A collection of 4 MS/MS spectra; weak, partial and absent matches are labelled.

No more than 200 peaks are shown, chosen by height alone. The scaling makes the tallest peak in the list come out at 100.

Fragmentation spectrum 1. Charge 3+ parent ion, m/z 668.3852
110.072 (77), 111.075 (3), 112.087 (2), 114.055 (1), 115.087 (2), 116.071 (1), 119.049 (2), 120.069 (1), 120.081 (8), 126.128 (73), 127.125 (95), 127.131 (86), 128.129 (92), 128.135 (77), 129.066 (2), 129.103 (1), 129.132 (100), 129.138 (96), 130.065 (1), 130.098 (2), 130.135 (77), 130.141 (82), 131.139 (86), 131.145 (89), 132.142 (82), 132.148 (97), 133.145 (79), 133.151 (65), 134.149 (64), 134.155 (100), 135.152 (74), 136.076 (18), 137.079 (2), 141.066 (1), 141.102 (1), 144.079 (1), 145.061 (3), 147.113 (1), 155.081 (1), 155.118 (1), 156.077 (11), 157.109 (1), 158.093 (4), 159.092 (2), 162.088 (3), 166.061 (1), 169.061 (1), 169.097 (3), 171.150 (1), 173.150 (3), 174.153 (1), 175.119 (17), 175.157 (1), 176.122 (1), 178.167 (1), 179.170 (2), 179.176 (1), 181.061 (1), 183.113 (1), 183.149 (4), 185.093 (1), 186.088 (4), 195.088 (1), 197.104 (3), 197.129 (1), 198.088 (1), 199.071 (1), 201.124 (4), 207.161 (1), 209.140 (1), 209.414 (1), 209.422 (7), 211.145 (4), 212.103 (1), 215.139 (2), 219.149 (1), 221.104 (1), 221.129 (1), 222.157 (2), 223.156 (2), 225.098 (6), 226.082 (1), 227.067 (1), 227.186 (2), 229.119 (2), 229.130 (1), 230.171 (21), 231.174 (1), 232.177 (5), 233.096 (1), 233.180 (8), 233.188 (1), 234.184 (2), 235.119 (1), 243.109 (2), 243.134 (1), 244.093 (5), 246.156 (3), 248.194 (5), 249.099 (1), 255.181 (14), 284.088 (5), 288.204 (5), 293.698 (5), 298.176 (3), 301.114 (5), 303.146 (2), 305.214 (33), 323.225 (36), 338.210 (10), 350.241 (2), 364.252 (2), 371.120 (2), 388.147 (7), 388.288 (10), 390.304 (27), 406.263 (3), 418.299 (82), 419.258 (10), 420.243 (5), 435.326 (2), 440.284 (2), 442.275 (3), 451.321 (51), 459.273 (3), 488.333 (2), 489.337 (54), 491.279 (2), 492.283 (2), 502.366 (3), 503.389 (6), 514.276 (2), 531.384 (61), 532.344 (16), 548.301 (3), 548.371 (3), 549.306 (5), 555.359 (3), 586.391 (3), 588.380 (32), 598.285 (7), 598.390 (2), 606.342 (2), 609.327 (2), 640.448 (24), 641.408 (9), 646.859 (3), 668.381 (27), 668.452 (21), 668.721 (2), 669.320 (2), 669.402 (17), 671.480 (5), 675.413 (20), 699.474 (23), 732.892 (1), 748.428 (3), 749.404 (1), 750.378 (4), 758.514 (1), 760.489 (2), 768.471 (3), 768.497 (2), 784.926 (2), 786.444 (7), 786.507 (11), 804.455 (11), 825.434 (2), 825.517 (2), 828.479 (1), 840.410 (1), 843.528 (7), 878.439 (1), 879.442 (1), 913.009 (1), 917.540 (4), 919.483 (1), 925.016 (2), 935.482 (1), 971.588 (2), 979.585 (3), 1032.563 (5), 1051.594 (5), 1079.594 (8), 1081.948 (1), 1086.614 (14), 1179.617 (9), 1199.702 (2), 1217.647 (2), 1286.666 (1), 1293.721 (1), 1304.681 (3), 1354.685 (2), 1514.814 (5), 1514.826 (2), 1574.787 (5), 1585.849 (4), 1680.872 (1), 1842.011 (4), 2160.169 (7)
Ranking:
- [+304.2071]-IAPLSGQDLESHK[+304.2071] [very high]
Calculated mass: 2002.1344 Da
Order not fixed by the main ion series: none
Fragment assignments: 134.16 = tag reporter, 129.13 = tag reporter, 132.15 = tag reporter, 129.14 = tag reporter, 127.13 = tag reporter, 128.13 = tag reporter, 131.15 = tag reporter, 131.14 = tag reporter, 127.13 = tag reporter, 130.14 = tag reporter, 132.14 = tag reporter, 418.30 = b_1, 133.15 = tag reporter, 128.14 = tag reporter, 130.14 = tag reporter, 110.07 = immonium H, 135.15 = tag reporter, 126.13 = tag reporter, 133.15 = tag reporter, 134.15 = tag reporter, 489.34 = b_2, 451.32 = y_1, 305.21 = intact tag, 588.38 = y_2, 390.30 = a_1, 699.47 = b_4, 675.41 = y_3, 1086.61 = b_8, 786.51 = b_5, 804.46 = y_4, 338.21 = y_3++, 598.29 = internal PLSGQD, 388.15 = internal SGQD, 843.53 = b_6, 786.44 = y_4-H2O, 225.10 = internal SH, 671.48 = a_4, 1514.81 = y_11, 1032.56 = y_6, 301.11 = internal GQD, 244.09 = internal QD, 158.09 = internal GQ-CO, 186.09 = internal GQ, 201.12 = internal LS, 183.15 = internal PL-CO, 1585.85 = y_12, 917.54 = y_5, 211.15 = internal PL, 298.18 = internal PLS, 111.08 = immonium H isotope, 145.06 = internal SG, 459.27 = y_5++, 1304.68 = y_9, 586.39 = b_3, 169.10 = internal AP, 197.10 = internal SH-CO, 215.14 = internal LE-CO, 229.12 = internal DL, 971.59 = b_7, 1217.65 = y_8, 1199.70 = b_9, 825.52 = b_6-H2O, 768.50 = b_5-H2O, 609.33 = y_8++, 749.40 = y_11-NH3++, 141.10 = internal AP-CO, 243.13 = internal LE, 183.11 = internal LS-H2O, 1286.67 = y_9-H2O, 758.51 = a_5

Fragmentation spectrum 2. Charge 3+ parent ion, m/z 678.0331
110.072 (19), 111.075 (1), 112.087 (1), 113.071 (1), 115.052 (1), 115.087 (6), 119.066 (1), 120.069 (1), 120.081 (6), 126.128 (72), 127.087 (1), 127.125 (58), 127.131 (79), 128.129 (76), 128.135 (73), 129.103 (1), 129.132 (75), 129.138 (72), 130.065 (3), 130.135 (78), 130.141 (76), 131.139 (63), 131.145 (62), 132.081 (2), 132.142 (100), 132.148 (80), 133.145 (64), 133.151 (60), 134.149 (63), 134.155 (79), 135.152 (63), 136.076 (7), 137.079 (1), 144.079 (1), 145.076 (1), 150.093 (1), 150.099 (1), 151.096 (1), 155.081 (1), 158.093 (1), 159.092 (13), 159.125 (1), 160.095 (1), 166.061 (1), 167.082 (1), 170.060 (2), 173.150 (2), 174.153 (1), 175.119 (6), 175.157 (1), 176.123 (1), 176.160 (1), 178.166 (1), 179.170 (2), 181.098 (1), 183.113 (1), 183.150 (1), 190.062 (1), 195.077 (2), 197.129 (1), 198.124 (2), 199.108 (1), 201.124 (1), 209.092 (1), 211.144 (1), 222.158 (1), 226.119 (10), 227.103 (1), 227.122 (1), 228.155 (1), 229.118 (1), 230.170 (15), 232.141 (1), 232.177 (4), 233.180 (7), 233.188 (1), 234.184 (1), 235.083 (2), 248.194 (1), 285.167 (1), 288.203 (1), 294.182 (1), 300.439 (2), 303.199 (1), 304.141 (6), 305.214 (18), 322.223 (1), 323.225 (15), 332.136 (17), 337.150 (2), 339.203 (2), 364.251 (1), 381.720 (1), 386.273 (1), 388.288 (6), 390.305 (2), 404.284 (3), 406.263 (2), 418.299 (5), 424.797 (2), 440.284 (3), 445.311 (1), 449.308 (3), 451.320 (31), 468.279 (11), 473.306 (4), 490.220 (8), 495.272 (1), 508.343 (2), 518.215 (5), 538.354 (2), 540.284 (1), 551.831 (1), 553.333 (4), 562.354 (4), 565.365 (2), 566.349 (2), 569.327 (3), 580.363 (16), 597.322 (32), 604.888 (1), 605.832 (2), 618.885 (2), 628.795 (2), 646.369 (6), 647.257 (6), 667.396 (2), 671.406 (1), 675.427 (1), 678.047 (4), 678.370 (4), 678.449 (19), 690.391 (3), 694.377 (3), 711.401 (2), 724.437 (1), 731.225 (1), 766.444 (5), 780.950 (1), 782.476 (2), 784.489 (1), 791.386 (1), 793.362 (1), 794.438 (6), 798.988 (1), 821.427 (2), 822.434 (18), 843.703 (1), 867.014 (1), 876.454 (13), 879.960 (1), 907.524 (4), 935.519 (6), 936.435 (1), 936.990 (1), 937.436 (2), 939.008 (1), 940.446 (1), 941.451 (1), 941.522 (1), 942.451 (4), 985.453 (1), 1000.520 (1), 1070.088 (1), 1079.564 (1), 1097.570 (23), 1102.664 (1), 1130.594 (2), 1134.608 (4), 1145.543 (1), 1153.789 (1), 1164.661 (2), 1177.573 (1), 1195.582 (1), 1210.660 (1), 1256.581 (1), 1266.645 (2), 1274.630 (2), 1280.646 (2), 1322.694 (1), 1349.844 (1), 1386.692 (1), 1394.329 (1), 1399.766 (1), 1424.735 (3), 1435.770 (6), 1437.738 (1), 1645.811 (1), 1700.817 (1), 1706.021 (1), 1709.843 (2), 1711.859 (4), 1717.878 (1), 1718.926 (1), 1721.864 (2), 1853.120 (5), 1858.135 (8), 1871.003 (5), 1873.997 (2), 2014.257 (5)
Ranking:
- [+304.2071]-YEPQLPD[-18.0106]HWEK[+304.2071] [high]
Calculated mass: 2031.0711 Da
Order not fixed by the main ion series: D7-H8
Fragment assignments: 132.14 = tag reporter, 132.15 = tag reporter, 127.13 = tag reporter, 134.16 = tag reporter, 130.14 = tag reporter, 128.13 = tag reporter, 130.14 = tag reporter, 129.13 = tag reporter, 128.14 = tag reporter, 126.13 = tag reporter, 129.14 = tag reporter, 133.15 = tag reporter, 131.14 = tag reporter, 135.15 = tag reporter, 134.15 = tag reporter, 131.15 = tag reporter, 133.15 = tag reporter, 127.13 = tag reporter, 597.32 = b_2, 451.32 = y_1, 1097.57 = y_6, 110.07 = immonium H, 305.21 = intact tag, 822.43 = b_4, 332.14 = internal PD[-18.0106]H, 580.36 = y_2, 159.09 = immonium W, 468.28 = b_1, 226.12 = internal PQ, 136.08 = immonium Y, 935.52 = b_5, 1435.77 = y_9, 794.44 = a_4, 647.26 = internal PD[-18.0106]HWE, 766.44 = y_3, 518.22 = internal PD[-18.0106]HW, 907.52 = a_5, 562.35 = y_2-H2O, 694.38 = b_3, 440.28 = a_1, 569.33 = a_2, 339.20 = internal PQL, 1266.65 = b_8, 195.08 = internal PD[-18.0106], 605.83 = y_7++, 235.08 = internal D[-18.0106]H, 198.12 = internal PQ-CO, 183.15 = internal LP-CO, 1210.66 = y_7, 199.11 = internal EP-CO, 540.28 = y_6-H2O++, 160.10 = immonium W isotope, 1000.52 = y_5, 1079.56 = y_6-H2O, 137.08 = immonium Y isotope, 209.09 = internal EP-H2O, 211.14 = internal LP, 791.39 = b_10++, 111.08 = immonium H isotope, 167.08 = internal PD[-18.0106]-CO, 227.10 = internal EP, 227.12 = internal PQ isotope

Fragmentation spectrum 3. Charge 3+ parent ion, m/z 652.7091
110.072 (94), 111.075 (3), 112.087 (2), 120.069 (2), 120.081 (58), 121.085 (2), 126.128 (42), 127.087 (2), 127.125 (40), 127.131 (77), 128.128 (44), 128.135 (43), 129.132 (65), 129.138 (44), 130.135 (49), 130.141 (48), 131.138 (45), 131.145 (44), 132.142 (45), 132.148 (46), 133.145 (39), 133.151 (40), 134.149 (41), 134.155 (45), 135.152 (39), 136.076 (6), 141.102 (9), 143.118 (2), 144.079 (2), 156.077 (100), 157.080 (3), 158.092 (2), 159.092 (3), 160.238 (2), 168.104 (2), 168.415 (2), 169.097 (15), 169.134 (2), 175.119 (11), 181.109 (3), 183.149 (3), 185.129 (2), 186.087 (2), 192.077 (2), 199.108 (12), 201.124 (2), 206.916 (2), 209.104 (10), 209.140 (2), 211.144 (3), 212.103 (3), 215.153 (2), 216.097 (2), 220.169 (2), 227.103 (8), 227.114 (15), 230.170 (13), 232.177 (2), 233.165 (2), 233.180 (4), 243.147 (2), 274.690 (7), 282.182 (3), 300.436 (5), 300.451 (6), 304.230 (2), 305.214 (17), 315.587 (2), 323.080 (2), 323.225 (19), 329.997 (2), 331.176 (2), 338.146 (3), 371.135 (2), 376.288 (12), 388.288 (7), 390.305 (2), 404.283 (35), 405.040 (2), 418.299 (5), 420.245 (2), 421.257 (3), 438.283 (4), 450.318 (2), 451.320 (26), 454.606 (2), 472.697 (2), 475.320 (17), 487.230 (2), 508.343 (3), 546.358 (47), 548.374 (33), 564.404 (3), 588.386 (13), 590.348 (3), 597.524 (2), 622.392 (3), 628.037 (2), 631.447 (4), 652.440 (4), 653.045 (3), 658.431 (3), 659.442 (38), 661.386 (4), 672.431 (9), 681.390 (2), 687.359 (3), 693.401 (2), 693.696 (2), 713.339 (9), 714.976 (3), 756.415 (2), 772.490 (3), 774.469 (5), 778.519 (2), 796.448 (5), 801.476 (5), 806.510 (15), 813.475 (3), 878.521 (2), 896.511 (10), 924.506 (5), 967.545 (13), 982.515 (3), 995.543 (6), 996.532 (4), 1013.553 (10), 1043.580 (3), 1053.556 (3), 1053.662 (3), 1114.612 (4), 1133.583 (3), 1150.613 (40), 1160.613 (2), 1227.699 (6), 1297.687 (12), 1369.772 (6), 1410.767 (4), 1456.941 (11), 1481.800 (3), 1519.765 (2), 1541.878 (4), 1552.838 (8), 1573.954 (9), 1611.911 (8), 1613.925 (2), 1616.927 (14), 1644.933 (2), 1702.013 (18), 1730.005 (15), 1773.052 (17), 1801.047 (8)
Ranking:
- [+304.2071]-VAALFPALRPGGFQAH [very high]
Calculated mass: 1955.1066 Da
Order not fixed by the main ion series: L8-R9, P10-F13
Fragment assignments: 156.08 = y_1, 110.07 = immonium H, 127.13 = tag reporter, 129.13 = tag reporter, 120.08 = immonium F, 130.14 = tag reporter, 130.14 = tag reporter, 546.36 = b_3, 132.15 = tag reporter, 132.14 = tag reporter, 134.16 = tag reporter, 131.14 = tag reporter, 131.15 = tag reporter, 128.13 = tag reporter, 129.14 = tag reporter, 128.14 = tag reporter, 126.13 = tag reporter, 134.15 = tag reporter, 133.15 = tag reporter, 1150.61 = y_11, 127.13 = tag reporter, 133.15 = tag reporter, 135.15 = tag reporter, 659.44 = b_4, 404.28 = b_1, 1702.01 = a_14, 475.32 = b_2, 305.21 = intact tag, 1773.05 = a_15, 806.51 = b_5, 227.11 = y_2, 169.10 = internal PA, 1730.01 = b_14, 376.29 = a_1, 1297.69 = y_12, 209.10 = y_2-H2O, 713.34 = y_7, 141.10 = internal PA-CO, 1552.84 = y_15, 1801.05 = b_15, 801.48 = b_13++, 1410.77 = y_13, 438.28 = internal PALR, 631.45 = a_4, 1053.56 = y_10, 1133.58 = y_11-NH3, 212.10 = internal PGG, 1481.80 = y_14, 282.18 = internal PAL, 982.52 = y_9, 111.08 = immonium H isotope, 622.39 = b_9++, 157.08 = y_1 isotope, 338.15 = y_3-NH3, 778.52 = a_5, 185.13 = internal AL, 121.09 = immonium F isotope, 487.23 = internal PGGFQ, 112.09 = immonium R-NH3

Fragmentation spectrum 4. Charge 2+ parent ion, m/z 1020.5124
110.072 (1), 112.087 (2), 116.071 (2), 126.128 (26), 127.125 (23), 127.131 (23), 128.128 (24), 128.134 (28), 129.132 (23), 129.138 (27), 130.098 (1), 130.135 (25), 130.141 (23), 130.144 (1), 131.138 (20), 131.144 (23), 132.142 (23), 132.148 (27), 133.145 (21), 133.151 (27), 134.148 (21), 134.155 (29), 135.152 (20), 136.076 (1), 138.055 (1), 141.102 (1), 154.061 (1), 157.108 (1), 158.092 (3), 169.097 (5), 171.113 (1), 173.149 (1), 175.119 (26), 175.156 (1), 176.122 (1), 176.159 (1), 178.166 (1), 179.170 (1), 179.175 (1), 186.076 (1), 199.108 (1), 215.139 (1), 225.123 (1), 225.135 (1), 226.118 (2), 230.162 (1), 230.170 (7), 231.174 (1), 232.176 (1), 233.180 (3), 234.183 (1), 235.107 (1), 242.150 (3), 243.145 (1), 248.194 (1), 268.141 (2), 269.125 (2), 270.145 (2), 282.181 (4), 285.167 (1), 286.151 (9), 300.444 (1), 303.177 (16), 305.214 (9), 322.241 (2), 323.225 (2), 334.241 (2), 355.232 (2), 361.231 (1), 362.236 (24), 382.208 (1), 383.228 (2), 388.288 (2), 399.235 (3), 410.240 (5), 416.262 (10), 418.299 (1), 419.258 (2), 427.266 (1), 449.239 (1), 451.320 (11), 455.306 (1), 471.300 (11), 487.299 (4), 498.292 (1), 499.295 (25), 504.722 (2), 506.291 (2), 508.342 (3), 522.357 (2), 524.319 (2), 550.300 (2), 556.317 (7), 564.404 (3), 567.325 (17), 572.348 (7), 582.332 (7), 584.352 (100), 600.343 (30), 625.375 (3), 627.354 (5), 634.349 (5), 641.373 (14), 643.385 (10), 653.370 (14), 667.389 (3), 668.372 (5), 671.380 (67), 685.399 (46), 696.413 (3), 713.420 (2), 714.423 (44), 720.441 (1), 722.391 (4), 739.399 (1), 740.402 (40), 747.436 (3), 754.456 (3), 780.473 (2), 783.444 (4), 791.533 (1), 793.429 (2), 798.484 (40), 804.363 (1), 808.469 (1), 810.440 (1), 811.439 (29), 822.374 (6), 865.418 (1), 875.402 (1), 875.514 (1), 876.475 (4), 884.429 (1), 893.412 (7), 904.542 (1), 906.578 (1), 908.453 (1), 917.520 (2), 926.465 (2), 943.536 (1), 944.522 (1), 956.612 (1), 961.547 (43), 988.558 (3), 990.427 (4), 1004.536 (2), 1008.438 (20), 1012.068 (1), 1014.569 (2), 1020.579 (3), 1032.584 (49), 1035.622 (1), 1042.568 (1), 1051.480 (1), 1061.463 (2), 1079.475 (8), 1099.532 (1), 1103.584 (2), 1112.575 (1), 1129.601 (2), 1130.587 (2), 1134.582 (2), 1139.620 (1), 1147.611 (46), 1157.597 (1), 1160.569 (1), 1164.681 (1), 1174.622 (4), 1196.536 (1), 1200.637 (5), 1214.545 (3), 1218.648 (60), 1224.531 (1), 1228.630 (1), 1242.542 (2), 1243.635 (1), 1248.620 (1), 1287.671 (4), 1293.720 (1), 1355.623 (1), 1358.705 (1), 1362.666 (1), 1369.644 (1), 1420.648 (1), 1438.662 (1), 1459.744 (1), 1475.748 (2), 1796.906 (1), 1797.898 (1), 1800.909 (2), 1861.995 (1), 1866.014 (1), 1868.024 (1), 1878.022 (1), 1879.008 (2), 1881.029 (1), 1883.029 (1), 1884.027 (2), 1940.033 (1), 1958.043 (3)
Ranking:
- [+304.2071]-GHTAC[+47.9847]ADAYLTPAIQR [low]
Fragment assignments: 584.35 = y_5, 671.38 = b_4, 1218.65 = y_11, 1032.58 = y_9, 1147.61 = y_10, 685.40 = y_6, 961.55 = y_8, 798.48 = y_7, 600.34 = b_3, 134.16 = tag reporter, 128.13 = tag reporter, 133.15 = tag reporter, 129.14 = tag reporter, 132.15 = tag reporter, 126.13 = tag reporter, 175.12 = y_1, 499.30 = b_2, 130.14 = tag reporter, 362.24 = b_1, 128.13 = tag reporter, 129.13 = tag reporter, 131.14 = tag reporter, 127.13 = tag reporter, 130.14 = tag reporter, 132.14 = tag reporter, 127.13 = tag reporter, 134.15 = tag reporter, 133.15 = tag reporter, 135.15 = tag reporter, 131.14 = tag reporter, 1008.44 = b_7, 567.33 = y_5-NH3, 303.18 = y_2, 653.37 = b_4-H2O, 471.30 = a_2, 643.39 = a_4, 416.26 = y_3, 286.15 = y_2-NH3, 305.21 = intact tag, 1079.48 = b_8, 893.41 = b_6, 582.33 = b_3-H2O, 572.35 = a_3, 822.37 = b_5, 169.10 = internal PA, 410.24 = internal PAIQ, 668.37 = y_6-NH3, 1200.64 = y_11-H2O, 487.30 = y_4, 990.43 = b_7-H2O, 282.18 = internal PAI, 399.24 = y_3-NH3, 242.15 = internal IQ, 667.39 = y_6-H2O, 158.09 = y_1-NH3, 1214.55 = a_9, 1014.57 = y_9-H2O, 334.24 = a_1, 1130.59 = y_10-NH3, 1242.54 = b_9, 780.47 = y_7-H2O, 270.15 = internal TPA, 383.23 = internal LTPA, 1129.60 = y_10-H2O, 1061.46 = b_8-H2O, 112.09 = immonium R-NH3, 943.54 = y_8-H2O, 110.07 = immonium H, 136.08 = immonium Y, 285.17 = y_2-H2O, 141.10 = internal PA-CO, 157.11 = y_1-H2O, 944.52 = y_8-NH3, 865.42 = a_6, 875.40 = b_6-H2O, 1224.53 = b_9-H2O, 1438.66 = b_11-H2O, 449.24 = internal AYLT, 199.11 = internal TP, 1051.48 = a_8, 235.11 = internal AY, 804.36 = b_5-H2O, 215.14 = internal LT, 1355.62 = b_10, 130.14 = tag reporter, 171.11 = internal TP-CO, 176.12 = y_1 isotope, 1369.64 = y_12

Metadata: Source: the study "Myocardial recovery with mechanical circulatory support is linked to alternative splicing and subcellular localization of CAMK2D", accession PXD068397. Biological source: Homo sapiens. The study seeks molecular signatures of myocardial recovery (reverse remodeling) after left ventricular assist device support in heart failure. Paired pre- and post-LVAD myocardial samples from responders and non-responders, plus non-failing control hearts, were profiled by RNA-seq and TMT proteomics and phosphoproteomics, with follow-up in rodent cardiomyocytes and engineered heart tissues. Heart tissue reduced/alkylated (TCEP, chloroacetamide), SP3 Lys-C/trypsin digestion, TiO2 then Fe-NTA phosphopeptide enrichment, TMTpro labelling, high-pH reversed-phase fractionation into 12 fractions, nanoLC C18 on Q Exactive HF-X, DDA top15 HCD. Protein digestion was performed with trypsin. Spectrometer: Q Exactive HF-X. Multiply charged fragments may be listed at their singly charged m/z, since the data were charge-deconvoluted.